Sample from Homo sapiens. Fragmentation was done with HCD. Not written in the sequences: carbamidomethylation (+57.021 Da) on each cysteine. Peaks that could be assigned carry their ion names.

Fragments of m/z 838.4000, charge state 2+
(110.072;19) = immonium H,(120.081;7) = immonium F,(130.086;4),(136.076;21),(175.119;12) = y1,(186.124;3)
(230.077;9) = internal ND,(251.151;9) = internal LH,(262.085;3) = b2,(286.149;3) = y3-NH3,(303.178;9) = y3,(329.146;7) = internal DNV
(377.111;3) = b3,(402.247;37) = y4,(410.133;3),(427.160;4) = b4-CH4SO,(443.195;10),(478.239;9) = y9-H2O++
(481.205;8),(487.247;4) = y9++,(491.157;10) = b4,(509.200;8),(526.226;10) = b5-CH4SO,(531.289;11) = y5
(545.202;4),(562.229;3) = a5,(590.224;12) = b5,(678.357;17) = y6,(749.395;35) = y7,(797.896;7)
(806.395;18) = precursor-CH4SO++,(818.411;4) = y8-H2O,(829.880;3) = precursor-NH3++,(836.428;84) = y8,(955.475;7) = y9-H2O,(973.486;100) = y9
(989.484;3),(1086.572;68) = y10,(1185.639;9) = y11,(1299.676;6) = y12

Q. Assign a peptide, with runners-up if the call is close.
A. M(ox)NDNVLHSAFEVGAR, 99%